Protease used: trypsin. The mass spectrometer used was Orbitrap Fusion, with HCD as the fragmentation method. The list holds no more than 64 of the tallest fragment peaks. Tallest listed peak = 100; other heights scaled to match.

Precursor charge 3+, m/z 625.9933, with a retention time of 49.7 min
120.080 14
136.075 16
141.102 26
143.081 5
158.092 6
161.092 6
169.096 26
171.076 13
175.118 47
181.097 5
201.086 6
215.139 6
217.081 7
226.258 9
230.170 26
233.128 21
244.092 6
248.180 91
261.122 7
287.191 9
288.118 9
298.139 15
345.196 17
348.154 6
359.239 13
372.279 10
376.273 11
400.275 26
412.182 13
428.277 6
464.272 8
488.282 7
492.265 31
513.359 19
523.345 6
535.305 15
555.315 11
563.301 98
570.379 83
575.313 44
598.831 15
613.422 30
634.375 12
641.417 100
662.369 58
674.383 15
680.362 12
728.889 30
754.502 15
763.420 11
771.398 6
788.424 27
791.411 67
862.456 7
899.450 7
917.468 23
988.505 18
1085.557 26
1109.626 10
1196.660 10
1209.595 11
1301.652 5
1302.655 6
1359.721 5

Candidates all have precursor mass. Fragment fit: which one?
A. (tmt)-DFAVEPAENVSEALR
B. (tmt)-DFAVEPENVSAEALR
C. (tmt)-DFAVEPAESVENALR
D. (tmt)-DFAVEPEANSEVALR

(A)

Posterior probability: 99%
Fragment ions:
175.118 → y1
359.239 → y3
488.282 → y4
575.313 → y5
674.383 → y6
788.424 → y7
917.468 → y8
988.505 → y9
1085.557 → y10
345.196 → b1
492.265 → b2
563.301 → b3
662.369 → b4
791.411 → b5
1301.652 → b10
158.092 → y1-NH3
771.398 → y7-NH3
899.450 → y8-H2O
464.272 → a2
535.305 → a3
634.375 → a4
763.420 → a5
141.102 → int. PA-CO
169.096 → int. PA
201.086 → int. AE
217.081 → int. SE
244.092 → int. EN
288.118 → int. SEA
298.139 → int. EPA
412.182 → int. PAEN
120.080 → imm(F)
230.170 → intact tag
1302.655 → b10 M+1